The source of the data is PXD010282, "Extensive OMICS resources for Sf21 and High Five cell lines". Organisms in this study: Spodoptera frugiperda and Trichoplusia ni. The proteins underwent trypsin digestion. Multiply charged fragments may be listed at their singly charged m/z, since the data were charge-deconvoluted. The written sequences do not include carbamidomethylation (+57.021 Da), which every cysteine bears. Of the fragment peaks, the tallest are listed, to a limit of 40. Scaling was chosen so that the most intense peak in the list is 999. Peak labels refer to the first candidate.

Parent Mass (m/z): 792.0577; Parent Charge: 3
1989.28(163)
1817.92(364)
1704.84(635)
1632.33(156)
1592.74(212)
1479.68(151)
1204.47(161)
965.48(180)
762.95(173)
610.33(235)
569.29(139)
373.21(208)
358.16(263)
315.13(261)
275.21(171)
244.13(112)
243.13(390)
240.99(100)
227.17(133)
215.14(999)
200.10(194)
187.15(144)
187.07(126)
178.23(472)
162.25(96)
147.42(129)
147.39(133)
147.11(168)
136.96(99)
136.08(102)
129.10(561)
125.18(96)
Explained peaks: y1-H2O = 129.10; imm. Y = 136.08; y1 = 147.11; DA internal = 187.07; AQ internal = 200.10; a2 = 215.14; II internal = 227.17; b2 = 243.13; y2 = 275.21; DAQ internal = 315.13; b3 = 358.16; y8-H2O = 965.48; y14 = 1704.84; y15 = 1817.92
Peptide call: LEDAQIILDQDHYGMEDIKK (strong)
PTMs: none
Formula: C103H164N26O36S
Explained intensity: 60%
Backbone bonds with an ion: 6 of 19
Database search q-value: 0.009
Organism: Trichoplusia ni
Neutral mass: 2373.151 Da
Order not fixed by the main ion series: L1-E2, A4-Q5, I7-I18